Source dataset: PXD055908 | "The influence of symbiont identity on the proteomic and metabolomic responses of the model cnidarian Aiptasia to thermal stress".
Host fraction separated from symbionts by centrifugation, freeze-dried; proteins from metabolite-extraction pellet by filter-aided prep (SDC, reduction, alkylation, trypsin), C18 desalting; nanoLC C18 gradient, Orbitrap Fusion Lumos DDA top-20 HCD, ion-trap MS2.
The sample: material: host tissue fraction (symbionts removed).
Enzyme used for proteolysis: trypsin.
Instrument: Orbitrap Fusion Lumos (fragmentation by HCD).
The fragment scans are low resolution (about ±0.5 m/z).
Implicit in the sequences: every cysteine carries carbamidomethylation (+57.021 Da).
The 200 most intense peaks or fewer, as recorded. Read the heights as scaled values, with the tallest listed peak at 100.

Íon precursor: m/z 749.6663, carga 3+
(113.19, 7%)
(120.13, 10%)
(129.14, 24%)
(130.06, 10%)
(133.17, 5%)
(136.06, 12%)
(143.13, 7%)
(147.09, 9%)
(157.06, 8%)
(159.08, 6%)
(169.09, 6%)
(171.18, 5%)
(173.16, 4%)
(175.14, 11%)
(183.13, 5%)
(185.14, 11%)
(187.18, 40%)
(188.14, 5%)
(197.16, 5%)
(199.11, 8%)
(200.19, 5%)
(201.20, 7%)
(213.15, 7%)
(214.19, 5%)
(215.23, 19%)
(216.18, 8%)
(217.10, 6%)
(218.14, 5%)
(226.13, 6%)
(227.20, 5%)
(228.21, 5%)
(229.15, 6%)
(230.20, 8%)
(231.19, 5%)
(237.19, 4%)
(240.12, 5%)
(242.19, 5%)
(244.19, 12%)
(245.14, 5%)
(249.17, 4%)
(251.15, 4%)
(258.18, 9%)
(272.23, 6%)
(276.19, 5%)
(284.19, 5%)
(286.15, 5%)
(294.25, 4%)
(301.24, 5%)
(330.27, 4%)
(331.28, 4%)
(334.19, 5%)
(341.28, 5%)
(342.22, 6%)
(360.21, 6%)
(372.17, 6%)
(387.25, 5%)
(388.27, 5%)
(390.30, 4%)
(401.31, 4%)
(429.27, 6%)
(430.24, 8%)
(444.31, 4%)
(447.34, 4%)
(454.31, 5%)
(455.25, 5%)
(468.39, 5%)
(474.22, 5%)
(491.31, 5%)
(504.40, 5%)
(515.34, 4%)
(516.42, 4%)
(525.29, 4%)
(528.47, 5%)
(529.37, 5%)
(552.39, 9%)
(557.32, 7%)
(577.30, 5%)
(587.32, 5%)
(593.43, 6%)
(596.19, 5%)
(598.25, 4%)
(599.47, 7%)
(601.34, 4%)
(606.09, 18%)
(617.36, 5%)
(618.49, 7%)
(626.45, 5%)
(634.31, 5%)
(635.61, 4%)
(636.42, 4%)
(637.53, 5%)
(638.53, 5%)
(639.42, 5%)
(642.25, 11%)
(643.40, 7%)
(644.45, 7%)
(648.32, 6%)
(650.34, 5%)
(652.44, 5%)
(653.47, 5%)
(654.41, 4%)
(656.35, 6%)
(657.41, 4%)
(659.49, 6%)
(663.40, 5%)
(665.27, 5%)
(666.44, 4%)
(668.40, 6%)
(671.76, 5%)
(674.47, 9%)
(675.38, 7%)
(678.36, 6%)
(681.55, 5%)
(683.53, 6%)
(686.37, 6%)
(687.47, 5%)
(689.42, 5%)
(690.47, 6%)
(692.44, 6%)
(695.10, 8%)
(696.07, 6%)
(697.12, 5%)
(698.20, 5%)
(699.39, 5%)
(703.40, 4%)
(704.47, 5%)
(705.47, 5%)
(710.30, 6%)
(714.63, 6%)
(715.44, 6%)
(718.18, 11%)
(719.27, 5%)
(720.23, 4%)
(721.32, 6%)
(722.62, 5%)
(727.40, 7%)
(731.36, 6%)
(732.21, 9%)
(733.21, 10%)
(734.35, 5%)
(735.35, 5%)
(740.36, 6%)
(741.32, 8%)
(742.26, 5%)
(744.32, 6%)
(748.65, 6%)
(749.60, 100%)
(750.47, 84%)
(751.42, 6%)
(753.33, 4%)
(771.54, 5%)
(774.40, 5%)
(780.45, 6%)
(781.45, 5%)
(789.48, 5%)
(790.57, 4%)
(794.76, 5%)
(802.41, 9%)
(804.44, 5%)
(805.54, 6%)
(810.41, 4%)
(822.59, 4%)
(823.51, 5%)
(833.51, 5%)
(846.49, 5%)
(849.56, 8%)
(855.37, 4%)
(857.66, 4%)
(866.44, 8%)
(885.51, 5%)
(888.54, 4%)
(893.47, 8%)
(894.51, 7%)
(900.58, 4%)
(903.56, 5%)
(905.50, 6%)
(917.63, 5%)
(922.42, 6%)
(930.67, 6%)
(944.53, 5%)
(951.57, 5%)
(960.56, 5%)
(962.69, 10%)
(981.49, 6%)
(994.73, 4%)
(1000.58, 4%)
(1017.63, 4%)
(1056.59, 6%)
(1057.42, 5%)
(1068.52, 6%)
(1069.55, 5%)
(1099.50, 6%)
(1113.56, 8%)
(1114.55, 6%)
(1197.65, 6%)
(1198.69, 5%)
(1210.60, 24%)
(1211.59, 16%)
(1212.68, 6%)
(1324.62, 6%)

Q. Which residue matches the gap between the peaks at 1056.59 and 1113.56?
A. The peaks are 56.97 apart, matching glycine (G) with residue mass 57.02.

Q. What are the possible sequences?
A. TLLDTYSENPGYCDEEGKR
ID confidence: secure, 99%

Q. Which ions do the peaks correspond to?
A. 136.06 is Y immonium | 175.14 is y1 | 187.18 is a2 | 215.23 is b2 | 360.21 is y3 | 557.32 is y9^2+ | 606.09 is y10^2+ | 618.49 is y5 | 727.40 is y12^2+ | 893.47 is y7 | 960.56 is y16^2+ | 1056.59 is y8 | 1057.42 is y8 13C | 1113.56 is y9 | 1114.55 is y9 13C | 1210.60 is y10 | 1211.59 is y10 13C | 1324.62 is y11